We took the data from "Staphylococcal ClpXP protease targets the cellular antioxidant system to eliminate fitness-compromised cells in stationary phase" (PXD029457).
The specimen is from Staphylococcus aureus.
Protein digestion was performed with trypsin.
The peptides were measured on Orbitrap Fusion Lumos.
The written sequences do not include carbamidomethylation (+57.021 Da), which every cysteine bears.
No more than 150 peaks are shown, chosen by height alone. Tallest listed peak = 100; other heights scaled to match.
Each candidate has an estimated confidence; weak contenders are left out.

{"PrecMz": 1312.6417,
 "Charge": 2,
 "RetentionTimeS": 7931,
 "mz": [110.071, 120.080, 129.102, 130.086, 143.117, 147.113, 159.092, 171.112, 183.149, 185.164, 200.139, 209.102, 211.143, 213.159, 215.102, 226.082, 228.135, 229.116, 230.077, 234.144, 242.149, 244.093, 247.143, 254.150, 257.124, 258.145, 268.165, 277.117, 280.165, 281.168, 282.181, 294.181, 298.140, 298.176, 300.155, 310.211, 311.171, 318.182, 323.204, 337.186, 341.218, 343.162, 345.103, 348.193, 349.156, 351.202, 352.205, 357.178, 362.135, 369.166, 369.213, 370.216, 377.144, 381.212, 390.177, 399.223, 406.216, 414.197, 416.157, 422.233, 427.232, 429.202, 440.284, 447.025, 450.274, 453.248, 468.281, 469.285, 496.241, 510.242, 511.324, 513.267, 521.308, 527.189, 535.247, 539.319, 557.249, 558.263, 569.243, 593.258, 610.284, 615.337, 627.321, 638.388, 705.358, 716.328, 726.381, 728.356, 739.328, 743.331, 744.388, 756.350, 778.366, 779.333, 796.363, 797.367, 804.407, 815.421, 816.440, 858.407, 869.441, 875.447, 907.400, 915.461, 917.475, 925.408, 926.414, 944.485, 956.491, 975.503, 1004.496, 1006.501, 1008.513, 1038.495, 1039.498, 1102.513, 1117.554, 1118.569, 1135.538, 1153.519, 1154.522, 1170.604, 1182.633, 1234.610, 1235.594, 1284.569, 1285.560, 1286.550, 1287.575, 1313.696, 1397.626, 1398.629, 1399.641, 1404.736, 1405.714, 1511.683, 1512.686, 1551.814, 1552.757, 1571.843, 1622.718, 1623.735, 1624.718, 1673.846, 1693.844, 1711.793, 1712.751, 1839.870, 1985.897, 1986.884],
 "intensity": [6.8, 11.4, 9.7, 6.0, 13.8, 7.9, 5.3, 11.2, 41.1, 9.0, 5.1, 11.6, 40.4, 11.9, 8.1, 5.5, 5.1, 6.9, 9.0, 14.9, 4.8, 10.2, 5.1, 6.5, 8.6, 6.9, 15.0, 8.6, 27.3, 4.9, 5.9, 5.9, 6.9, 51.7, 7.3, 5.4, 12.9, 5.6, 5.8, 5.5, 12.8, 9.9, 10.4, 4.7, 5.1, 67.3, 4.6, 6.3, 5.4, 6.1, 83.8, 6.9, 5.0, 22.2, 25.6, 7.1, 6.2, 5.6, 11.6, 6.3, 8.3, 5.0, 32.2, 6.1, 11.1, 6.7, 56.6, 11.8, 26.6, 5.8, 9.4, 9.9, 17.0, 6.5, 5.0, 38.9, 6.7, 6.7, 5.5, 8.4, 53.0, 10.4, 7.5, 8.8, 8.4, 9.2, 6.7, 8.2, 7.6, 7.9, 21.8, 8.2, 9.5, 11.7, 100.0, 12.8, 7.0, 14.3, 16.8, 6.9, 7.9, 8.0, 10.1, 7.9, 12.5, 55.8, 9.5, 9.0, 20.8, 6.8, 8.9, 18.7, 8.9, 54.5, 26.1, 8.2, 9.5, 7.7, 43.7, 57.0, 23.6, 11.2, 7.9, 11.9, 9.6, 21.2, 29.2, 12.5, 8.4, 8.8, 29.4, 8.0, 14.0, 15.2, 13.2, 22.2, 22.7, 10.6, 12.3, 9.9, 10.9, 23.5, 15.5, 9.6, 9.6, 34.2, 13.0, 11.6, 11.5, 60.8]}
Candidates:
1) AVPLSAVFEAQNLMDLEWNDFSK (prob. 0.99)
Molecular formula: C119H178N28O37S
Calculated mass: 2623.2628 Da
Mass error: +2.3 ppm
Bond coverage: 17 of 22
Order not fixed by the main ion series: A1-V2, L4-S5, F8-Q11
Peak annotations:
796.363 → y_6
369.213 → int PLSA
1986.884 → y_16
1153.519 → y_9
468.281 → b_5
925.408 → y_7
1038.495 → y_8
610.284 → y_5
298.176 → int PLS
183.149 → int PL-28
211.143 → int PL
539.319 → b_6
440.284 → a_5
1397.626 → y_11
280.165 → int PLS-18
496.241 → y_4
1039.498 → y_8 iso1
1154.522 → y_9 iso1
1512.686 → y_12 iso1
1511.683 → y_12
381.212 → y_3
1284.569 → y_10
521.308 → b_6-18
268.165 → b_3
234.144 → y_2
143.117 → a_2
797.367 → y_6 iso1
469.285 → b_5 iso1
779.333 → y_6-17
416.157 → int WND
120.080 → imm. F
171.112 → b_2
450.274 → b_5-18
1622.718 → y_13-17
907.400 → y_7-18
129.102 → y_1-18
926.414 → y_7 iso1
511.324 → a_6
230.077 → int ND
638.388 → b_7
277.117 → int FE
593.258 → y_5-17
427.232 → int AQNL
756.350 → y_12^2
1398.629 → y_11 iso1
147.113 → y_1
370.216 → int PLSA iso1
258.145 → int SAV
229.116 → int DL
130.086 → y_1-17
318.182 → int AVF
310.211 → int VPL
159.092 → imm. W
247.143 → int VF
200.139 → int NL-28
228.135 → int NL
377.144 → int NDF
281.168 → int PLS-18 iso1